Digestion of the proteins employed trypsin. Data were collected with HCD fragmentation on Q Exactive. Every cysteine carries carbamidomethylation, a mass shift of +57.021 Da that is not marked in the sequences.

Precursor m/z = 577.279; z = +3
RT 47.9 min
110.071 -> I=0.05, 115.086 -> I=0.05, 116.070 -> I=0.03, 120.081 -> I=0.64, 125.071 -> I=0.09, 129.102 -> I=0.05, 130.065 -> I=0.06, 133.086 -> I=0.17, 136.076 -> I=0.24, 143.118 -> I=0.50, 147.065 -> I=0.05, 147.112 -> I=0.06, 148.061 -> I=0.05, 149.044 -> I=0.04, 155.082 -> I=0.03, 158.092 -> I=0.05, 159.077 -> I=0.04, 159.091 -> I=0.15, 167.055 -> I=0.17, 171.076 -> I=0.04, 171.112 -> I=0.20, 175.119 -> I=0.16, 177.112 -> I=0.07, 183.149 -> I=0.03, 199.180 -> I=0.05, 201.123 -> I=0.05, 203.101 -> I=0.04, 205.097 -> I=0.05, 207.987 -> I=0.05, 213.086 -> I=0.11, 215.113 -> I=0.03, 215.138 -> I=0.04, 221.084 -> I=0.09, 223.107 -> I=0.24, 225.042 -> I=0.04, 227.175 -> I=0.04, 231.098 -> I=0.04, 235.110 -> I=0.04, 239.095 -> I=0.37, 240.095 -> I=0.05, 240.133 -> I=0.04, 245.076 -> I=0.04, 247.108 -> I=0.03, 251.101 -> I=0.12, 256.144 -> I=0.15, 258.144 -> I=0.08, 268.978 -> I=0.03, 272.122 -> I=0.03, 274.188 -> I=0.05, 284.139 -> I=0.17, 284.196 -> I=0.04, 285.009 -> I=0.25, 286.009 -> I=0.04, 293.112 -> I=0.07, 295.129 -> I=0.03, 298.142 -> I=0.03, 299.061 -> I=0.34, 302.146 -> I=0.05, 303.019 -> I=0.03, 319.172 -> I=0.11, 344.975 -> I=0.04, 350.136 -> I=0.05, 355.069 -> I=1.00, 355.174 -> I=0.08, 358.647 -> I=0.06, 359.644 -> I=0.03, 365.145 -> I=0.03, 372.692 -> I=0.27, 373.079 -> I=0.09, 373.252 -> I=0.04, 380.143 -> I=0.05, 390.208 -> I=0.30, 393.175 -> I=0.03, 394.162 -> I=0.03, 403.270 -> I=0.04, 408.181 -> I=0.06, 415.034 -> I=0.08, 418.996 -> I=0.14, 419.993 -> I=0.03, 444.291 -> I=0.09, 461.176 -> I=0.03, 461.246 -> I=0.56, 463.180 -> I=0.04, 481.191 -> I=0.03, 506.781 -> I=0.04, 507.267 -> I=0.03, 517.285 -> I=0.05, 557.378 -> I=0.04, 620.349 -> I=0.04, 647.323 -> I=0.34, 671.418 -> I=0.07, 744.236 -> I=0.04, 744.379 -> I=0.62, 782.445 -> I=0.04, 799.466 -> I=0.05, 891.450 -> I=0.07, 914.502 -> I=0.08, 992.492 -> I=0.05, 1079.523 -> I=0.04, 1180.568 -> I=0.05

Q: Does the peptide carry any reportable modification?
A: No, none.

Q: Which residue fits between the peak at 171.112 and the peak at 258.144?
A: With a residue mass of 87.032, serine (S) matches the gap of 87.032.

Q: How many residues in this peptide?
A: Number of residues: 16.

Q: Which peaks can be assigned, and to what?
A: immonium F 120.08; immonium Y 136.08; a2 143.12; y1-NH3 158.09; int. AS 159.08; immonium W 159.09; b2 171.11; y1 175.12; int. IS 201.12; int. ET-CO 203.10; int. ET-H2O 213.09; y2-NH3 215.11; int. SY-CO 223.11; int. ET 231.10; b3-H2O 240.13; int. SY 251.10; int. PW-CO 256.14; b3 258.14; int. PW 284.14; int. YE 293.11; y3-NH3 302.15; y3 319.17; int. PWA 355.17; y7(2+) 372.69; int. SYE 380.14; y4 390.21; int. YET 394.16; y5 461.25; int. SYET 481.19; y6 647.32; y7 744.38; y8 891.45; y9 992.49; y10 1079.52; y11 1180.57

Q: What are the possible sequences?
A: GISYETSTFPWAASGR (prob. 99%)

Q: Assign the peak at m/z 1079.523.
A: That peak, m/z 1079.523, is y10: the last 10 residues (STFPWAASGR), charge 1+.

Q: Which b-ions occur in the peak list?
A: b2 and b3.

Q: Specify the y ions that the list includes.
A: y1, y3, y4, y5, y6, y7, y8, y9, y10 and y11.